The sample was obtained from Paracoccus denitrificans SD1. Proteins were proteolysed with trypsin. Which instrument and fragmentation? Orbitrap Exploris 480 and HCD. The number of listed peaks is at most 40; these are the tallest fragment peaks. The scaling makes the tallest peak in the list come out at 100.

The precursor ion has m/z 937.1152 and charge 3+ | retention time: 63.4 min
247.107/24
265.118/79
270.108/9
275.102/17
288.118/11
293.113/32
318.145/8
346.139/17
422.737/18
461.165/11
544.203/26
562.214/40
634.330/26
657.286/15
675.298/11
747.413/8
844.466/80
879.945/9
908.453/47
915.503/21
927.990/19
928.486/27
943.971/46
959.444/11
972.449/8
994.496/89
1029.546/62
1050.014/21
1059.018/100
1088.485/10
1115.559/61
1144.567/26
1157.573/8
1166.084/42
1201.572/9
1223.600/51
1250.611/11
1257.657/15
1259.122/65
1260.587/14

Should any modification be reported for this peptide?
Reportable modification: yes; deamidation on N16.

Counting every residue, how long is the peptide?
26 residues.

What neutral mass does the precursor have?
2808.324 Da, found by subtracting 1.00728 from the m/z and multiplying the difference by 3.

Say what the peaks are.
634.330 y6, 747.413 y7, 844.466 y8, 422.737 y8^2, 915.503 y9, 1029.546 y10, 1144.567 y11, 1257.657 y12, 879.945 y16^2, 908.453 y17^2, 943.971 y18^2, 994.496 y19^2, 1059.018 y20^2, 1115.559 y21^2, 1166.084 y22^2, 1223.600 y23^2, 1259.122 y24^2, 293.113 b2, 1050.014 y20-H2O^2, 1157.573 y22-NH3^2, 1250.611 y24-NH3^2, 275.102 b2-H2O, 346.139 b3-H2O, 461.165 b4-H2O, 562.214 b5-H2O, 675.298 b6-H2O, 265.118 a2, 270.108 int ADT-H2O, 288.118 int ADT

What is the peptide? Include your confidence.
EYADTLETAGTREDLN(+0.98)NAPIGTGPFR
Confidence in the match: very strong